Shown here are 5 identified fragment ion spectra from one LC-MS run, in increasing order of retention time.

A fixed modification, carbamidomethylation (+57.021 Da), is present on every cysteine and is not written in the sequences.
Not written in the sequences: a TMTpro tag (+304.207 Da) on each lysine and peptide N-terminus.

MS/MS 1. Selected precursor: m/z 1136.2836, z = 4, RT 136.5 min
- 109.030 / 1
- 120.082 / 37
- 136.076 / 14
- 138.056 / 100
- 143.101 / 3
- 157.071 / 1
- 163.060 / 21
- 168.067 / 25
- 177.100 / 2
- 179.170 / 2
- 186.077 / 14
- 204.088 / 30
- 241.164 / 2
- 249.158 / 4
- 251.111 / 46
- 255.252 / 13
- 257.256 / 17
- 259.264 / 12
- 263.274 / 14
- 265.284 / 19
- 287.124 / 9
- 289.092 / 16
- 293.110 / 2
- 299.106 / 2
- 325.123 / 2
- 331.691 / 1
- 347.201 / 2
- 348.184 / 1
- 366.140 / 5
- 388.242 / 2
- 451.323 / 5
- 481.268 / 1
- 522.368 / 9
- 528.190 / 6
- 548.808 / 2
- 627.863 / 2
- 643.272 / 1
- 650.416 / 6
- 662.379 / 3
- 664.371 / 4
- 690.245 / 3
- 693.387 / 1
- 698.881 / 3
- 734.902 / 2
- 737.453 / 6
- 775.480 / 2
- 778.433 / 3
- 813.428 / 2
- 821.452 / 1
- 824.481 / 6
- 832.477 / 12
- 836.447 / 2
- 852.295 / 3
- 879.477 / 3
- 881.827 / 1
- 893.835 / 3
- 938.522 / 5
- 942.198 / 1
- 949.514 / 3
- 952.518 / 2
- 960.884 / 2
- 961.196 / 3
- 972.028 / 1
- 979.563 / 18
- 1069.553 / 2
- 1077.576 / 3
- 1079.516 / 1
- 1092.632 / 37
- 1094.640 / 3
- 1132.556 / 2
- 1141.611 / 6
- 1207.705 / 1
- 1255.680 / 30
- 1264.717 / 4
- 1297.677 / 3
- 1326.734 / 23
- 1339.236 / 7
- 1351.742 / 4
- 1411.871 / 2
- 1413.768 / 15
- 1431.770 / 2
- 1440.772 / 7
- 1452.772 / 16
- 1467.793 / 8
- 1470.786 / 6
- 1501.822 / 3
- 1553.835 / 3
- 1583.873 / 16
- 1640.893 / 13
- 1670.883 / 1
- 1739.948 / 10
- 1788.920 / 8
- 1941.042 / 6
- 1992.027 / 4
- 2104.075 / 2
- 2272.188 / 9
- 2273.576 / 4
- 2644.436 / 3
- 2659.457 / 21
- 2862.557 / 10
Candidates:
* GQTALGFLYASGLGVN(HexNAc2Hex9)SSQAK | 90%
Protein's organism: Cricetulus griseus
Peak labels:
mz,ion
138.056,ox HexNAc fragment
1092.632,b(8)
120.082,F immonium
1255.680,b(9)
204.088,ox HexNAc
168.067,ox HexNAc-2H2O
1326.734,b(10)
979.563,b(7)
1452.772,b(12)-H2O
1583.873,b(13)
1413.768,b(11)
186.077,ox HexNAc-H2O
136.076,Y immonium
1640.893,b(14)
832.477,b(6)
1739.948,b(15)
1440.772,Y1++
1339.236,Y0++
737.453,y(4)
824.481,y(5)
1941.042,b(17)
650.416,y(3)
1470.786,b(12)
528.190,ox Hex2HexNAc
366.140,ox HexHexNAc
938.522,y(6)
451.323,y(1)
1264.717,y(10)
1351.742,y(11)
662.379,b(4)
1077.576,y(8)-NH3
1207.705,y(9)

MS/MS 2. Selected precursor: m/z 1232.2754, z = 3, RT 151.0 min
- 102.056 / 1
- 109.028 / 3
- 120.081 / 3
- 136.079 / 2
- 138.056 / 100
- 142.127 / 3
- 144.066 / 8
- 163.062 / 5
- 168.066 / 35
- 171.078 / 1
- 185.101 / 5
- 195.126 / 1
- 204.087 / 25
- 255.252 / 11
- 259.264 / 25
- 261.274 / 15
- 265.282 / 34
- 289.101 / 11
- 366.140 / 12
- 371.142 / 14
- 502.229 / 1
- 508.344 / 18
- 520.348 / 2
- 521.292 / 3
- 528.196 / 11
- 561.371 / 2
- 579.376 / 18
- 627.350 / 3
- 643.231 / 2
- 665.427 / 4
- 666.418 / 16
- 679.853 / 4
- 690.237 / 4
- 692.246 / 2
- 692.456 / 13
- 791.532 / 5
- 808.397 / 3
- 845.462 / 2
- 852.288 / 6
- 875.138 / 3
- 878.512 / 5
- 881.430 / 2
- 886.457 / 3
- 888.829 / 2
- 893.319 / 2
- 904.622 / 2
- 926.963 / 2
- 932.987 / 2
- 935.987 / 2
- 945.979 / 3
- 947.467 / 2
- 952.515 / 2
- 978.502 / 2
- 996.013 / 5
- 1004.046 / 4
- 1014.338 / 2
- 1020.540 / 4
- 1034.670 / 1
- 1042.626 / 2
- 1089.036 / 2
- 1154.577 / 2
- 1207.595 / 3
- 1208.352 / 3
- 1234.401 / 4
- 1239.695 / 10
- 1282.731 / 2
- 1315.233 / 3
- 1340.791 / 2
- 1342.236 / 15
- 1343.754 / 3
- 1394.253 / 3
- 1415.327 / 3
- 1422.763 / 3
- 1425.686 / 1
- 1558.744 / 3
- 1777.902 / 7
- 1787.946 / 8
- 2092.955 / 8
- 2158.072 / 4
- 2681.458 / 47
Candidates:
* TLFPNYFN(HexNAc2Hex5)GSEIVIAGK | 90%
Peak labels:
mz,ion
138.056,ox HexNAc fragment
2681.458,Y1
168.066,ox HexNAc-2H2O
204.087,ox HexNAc
508.344,y(2)
579.376,y(3)
666.418,b(3)
692.456,y(4)
366.140,ox HexHexNAc
528.196,ox Hex2HexNAc
1239.695,Y0++
144.066,ox HexNAc fragment
791.532,y(5)
120.081,F immonium
904.622,y(6)
561.371,y(3)-H2O
102.056,E immonium

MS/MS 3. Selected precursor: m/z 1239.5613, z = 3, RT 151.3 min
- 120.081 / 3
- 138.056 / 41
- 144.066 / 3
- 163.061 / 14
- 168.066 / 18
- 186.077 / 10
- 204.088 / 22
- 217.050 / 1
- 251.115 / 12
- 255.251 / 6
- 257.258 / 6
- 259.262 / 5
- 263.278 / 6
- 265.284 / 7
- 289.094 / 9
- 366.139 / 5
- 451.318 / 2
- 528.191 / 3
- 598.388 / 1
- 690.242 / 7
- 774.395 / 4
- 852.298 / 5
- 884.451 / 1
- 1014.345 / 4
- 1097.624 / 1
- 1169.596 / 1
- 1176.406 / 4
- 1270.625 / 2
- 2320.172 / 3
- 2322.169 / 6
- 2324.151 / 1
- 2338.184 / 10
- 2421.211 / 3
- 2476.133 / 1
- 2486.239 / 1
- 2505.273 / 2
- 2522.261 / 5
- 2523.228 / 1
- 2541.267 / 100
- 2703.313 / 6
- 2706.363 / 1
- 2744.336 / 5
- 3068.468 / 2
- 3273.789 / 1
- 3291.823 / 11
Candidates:
* DYLTSFEMFN(HexNAc2Hex6)STFK | 90%
Peak labels:
mz,ion
2541.267,Y1
138.056,ox HexNAc fragment
204.088,ox HexNAc
168.066,ox HexNAc-2H2O
2338.184,Y0
186.077,ox HexNAc-H2O
366.139,ox HexHexNAc
2744.336,Y2
120.081,F immonium
528.191,ox Hex2HexNAc
144.066,ox HexNAc fragment
3068.468,Y4
451.318,y(1)
598.388,y(2)
1169.596,Y0++
884.451,b(5)

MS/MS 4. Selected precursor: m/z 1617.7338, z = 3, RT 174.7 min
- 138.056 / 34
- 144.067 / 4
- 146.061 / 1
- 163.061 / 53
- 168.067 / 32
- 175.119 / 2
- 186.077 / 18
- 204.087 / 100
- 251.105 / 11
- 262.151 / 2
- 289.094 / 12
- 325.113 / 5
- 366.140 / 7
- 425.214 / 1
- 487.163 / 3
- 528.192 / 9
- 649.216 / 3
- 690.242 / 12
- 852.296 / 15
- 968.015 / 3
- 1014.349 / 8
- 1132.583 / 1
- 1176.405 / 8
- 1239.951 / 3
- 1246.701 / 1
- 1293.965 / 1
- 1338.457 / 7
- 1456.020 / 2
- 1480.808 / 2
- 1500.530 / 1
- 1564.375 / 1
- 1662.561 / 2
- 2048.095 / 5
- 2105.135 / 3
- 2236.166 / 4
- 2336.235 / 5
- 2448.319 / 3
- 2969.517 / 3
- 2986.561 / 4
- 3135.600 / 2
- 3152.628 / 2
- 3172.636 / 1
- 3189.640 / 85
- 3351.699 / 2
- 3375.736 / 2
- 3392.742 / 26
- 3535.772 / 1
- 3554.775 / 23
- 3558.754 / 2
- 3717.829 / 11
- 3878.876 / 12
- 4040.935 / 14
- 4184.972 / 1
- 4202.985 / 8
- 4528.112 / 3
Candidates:
* FQISPQLQFSPEEVLGMVLN(HexNAc2Hex9)YSR | 90%
Peak labels:
mz,ion
204.087,ox HexNAc
3189.640,Y1
138.056,ox HexNAc fragment
168.067,ox HexNAc-2H2O
3392.742,Y2
3554.775,Y3
186.077,ox HexNAc-H2O
3878.876,Y5
251.105,int(YS)
528.192,ox Hex2HexNAc
366.140,ox HexHexNAc
2048.095,b(15)
2986.561,Y0
2236.166,b(17)
144.067,ox HexNAc fragment
2105.135,b(16)
2448.319,b(19)
175.119,y(1)
262.151,y(2)
1480.808,b(10)
425.214,y(3)
1246.701,b(8)

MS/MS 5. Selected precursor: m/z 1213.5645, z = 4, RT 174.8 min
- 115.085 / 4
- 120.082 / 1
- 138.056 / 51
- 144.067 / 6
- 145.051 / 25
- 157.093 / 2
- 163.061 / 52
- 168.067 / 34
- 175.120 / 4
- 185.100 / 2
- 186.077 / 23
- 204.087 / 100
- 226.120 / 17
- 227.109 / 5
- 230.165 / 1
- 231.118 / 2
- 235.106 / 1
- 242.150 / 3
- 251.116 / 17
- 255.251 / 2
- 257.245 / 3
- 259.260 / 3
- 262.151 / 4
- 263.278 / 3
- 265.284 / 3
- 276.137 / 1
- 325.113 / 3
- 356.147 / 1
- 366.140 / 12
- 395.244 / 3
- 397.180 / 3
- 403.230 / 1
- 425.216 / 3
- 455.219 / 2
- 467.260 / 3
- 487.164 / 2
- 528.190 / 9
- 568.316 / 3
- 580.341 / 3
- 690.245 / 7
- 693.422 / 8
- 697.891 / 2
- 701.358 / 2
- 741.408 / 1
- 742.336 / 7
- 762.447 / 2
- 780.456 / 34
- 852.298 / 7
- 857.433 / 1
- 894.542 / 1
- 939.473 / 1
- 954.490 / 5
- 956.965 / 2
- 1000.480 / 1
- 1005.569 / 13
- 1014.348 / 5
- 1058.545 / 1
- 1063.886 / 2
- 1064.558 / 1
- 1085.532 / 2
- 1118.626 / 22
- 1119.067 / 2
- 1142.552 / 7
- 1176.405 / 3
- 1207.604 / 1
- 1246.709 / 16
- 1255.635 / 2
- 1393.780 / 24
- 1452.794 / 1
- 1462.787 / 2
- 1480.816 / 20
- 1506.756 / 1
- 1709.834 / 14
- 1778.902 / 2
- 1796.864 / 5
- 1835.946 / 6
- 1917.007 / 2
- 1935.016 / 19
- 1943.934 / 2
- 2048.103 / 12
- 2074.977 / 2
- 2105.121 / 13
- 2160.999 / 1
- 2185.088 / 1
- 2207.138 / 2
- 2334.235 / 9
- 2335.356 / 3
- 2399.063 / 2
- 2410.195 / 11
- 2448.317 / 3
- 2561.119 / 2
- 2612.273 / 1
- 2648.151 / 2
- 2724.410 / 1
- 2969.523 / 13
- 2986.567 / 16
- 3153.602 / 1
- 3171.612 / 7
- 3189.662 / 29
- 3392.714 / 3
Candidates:
* FQISPQLQFSPEEVLGMVLNYSR plus an N-glycan near 1865 Da; its composition is open | 90%
Peak labels:
mz,ion
204.087,ox HexNAc
138.056,ox HexNAc fragment
168.067,ox HexNAc-2H2O
780.456,b(4)
3189.662,Y1
1393.780,b(9)
186.077,ox HexNAc-H2O
1480.816,b(10)
1935.016,b(14)
226.120,int(PQ)
1246.709,b(8)
2986.567,Y0
2105.121,b(16)
1005.569,b(6)
2048.103,b(15)
366.140,ox HexHexNAc
528.190,ox Hex2HexNAc
693.422,b(3)
144.067,ox HexNAc fragment
1835.946,b(13)
262.151,y(2)
175.120,y(1)
242.150,int(QI)
425.216,y(3)
2448.317,b(19)
580.341,b(2)
3392.714,Y2
467.260,int(PQLQ)
1462.787,b(10)-H2O
762.447,b(4)-H2O
1063.886,Y1+++
701.358,int(PQLQFS)
2207.138,y(19)
1917.007,b(14)-H2O
231.118,int(MV)
939.473,y(8)
1506.756,y(13)
356.147,int(PEE)
235.106,int(FS)
120.082,F immonium

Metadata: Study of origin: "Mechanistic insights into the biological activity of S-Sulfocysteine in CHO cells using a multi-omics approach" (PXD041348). The sample material stems from Cricetulus griseus. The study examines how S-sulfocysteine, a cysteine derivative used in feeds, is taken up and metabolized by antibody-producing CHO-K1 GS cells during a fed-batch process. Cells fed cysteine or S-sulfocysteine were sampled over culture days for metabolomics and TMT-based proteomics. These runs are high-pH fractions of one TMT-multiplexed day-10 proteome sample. The protease used was trypsin. The peptides were measured on timsTOF Pro.